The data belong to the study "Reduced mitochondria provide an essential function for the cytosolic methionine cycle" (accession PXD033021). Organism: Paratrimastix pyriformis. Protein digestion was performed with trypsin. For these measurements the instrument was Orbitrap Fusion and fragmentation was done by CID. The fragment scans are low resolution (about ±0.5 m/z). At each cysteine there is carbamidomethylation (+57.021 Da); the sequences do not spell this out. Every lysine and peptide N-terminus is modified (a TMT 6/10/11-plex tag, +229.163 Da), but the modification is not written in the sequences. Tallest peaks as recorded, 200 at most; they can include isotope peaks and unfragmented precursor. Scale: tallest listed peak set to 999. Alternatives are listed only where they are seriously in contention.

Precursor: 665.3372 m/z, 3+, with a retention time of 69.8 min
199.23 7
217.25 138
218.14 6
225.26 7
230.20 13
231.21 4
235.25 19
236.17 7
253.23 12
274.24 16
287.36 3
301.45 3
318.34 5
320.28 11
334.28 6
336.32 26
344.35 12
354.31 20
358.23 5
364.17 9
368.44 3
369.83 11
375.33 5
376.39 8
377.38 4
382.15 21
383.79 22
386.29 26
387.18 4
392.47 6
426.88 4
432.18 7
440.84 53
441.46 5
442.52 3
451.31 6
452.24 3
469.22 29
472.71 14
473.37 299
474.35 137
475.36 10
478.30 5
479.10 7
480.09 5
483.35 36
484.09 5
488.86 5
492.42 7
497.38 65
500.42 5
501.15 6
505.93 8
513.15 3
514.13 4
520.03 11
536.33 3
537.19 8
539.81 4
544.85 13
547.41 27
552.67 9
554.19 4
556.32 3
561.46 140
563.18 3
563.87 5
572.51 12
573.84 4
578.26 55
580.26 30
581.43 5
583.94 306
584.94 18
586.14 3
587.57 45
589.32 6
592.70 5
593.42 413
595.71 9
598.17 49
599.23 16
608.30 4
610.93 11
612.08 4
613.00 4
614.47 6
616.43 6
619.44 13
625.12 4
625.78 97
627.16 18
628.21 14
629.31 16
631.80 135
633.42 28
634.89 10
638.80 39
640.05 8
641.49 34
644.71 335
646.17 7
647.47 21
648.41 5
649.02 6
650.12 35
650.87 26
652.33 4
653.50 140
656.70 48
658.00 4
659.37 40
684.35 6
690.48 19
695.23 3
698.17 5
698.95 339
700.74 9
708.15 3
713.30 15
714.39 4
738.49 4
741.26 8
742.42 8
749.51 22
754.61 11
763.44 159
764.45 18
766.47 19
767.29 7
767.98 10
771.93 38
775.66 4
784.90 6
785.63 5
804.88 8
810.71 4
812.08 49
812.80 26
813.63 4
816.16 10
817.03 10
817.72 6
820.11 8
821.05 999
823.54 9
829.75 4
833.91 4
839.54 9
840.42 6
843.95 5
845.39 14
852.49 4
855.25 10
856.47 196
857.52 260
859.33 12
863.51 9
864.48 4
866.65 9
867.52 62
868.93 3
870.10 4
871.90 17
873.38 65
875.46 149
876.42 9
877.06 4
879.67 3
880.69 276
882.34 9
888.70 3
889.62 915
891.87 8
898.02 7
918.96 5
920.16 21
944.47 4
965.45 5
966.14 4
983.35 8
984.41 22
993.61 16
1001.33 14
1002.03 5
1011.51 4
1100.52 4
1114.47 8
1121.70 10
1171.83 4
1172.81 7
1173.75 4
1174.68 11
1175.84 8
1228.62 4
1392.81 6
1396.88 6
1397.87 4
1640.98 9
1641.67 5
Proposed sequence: RPALVNLQCDEDHPT
Confidence: near certain, 99%
Modifications: only the fixed ones
Molecular formula: C81[13C]4H137N24[15N]O28S
Precursor mass error: +0.4 ppm
Share of listed intensity explained: 53%
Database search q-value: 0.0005
Protein's organism: Paratrimastix pyriformis
Observed mass: 1992.990 Da
Order not fixed by the main ion series: A3-V5
What each peak is: y2 (217.25), y3-H2O (336.32), b5++ (383.79), b1 (386.29), b1 M+1 (387.18), b6++ (440.84), y4 (469.22), b2 (483.35), b7++ (497.38), b8++ (561.46), y5-H2O (580.26), y5-H2O M+1 (581.43), b13+++ (593.42), y5 (598.17), y5 M+1 (599.23), b14+++ (625.78), b9++ (641.49), b10++ (698.95), b5-NH3 (749.51), b11++ (763.44), b12-H2O++ (812.08), b12++ (821.05), y7 (873.38), b6 (880.69), b13++ (889.62), y8-NH3 (984.41)